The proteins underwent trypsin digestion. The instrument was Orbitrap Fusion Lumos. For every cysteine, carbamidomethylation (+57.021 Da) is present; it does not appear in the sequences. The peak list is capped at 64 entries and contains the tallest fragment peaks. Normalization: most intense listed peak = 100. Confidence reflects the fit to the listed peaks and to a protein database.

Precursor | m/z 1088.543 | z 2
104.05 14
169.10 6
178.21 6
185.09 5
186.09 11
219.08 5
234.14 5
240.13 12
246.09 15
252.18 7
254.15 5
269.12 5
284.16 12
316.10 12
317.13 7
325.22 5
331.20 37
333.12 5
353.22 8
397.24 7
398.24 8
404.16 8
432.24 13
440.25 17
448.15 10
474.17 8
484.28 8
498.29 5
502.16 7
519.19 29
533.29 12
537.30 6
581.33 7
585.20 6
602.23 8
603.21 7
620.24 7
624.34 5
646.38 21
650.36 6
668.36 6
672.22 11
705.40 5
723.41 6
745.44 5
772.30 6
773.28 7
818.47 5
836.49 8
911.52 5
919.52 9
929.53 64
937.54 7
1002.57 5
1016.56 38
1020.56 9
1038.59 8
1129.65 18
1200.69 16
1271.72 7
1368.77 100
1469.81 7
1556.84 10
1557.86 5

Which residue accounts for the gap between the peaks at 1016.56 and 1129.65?
It works out to 113.09, which fits leucine or isoleucine (L/I) (residue mass 113.08).

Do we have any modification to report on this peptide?
No, there is none to report.

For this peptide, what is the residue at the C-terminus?
Lysine, K.

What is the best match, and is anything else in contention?
DSMNATSTPAALSPSVLTTPSK
Posterior probability: 0.99

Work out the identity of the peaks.
y2	234.14
y3	331.20
y4	432.24
y5	533.29
y6	646.38
y7	745.44
y9	929.53
y10	1016.56
y11	1129.65
y12	1200.69
y13	1271.72
y14	1368.77
y15	1469.81
y16	1556.84
b4	448.15
b5	519.19
b6	620.24
y9-H2O	911.52
b3-H2O	316.10
b5-NH3	502.16
b6-H2O	602.23
b6-NH3	603.21
int(PA)	169.10
int(SP)	185.09
int(NA)	186.09
int(SM)	219.08
int(PAA)	240.13
int(MN)	246.09
int(PSV)	284.16
int(MNA)	317.13
int(SMN)	333.12
int(PAAL)	353.22
int(PSVL)	397.24
int(SMNA)	404.16
int(PAALS)	440.25
int(PSVLT)	498.29
int(PAALSP)	537.30
imm. M	104.05

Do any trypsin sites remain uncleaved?
None were missed.

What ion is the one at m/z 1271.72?
m/z 1271.72 corresponds to y13, i.e. the last 13 residues (AALSPSVLTTPSK), charge 1+.

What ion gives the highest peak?
The signal at m/z 1368.77 corresponds to y14, namely the last 14 residues (PAALSPSVLTTPSK), charge 1+.